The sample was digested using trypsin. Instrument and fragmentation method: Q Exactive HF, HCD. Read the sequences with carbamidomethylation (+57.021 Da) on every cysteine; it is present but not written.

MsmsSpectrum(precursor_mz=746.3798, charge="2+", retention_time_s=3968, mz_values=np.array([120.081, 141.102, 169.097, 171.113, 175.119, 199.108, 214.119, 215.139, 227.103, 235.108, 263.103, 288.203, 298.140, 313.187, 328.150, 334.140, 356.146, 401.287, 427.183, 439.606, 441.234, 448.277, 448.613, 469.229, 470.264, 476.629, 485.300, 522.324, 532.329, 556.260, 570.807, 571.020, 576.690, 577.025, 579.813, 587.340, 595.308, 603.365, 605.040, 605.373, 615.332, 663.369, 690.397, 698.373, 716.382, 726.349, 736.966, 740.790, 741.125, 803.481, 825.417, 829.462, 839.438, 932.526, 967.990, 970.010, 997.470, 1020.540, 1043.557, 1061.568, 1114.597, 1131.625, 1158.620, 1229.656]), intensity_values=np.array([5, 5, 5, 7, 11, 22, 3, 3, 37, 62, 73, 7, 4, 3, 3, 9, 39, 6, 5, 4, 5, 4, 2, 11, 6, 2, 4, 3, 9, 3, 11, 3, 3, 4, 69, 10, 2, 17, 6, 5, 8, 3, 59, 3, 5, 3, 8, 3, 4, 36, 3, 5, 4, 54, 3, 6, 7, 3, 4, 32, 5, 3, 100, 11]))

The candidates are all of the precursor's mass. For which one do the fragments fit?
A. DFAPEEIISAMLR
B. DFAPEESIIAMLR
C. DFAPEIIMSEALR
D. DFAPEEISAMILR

Choose D, DFAPEEISAMILR.

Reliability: firm, 99%
Assignments:
* 175.119 = y1
* 288.203 = y2
* 401.287 = y3
* 532.329 = y4
* 603.365 = y5
* 690.397 = y6
* 803.481 = y7
* 932.526 = y8
* 1061.568 = y9
* 1158.620 = y10
* 579.813 = y10^2
* 1229.656 = y11
* 615.332 = y11^2
* 263.103 = b2
* 334.140 = b3
* 1043.557 = y9-H2O
* 570.807 = y10-H2O^2
* 235.108 = a2
* 141.102 = AP-CO internal
* 169.097 = AP internal
* 199.108 = PE-CO internal
* 227.103 = PE internal
* 298.140 = APE internal
* 356.146 = PEE internal
* 427.183 = APEE internal
* 469.229 = PEEI internal
* 556.260 = PEEIS internal
* 120.081 = imm. F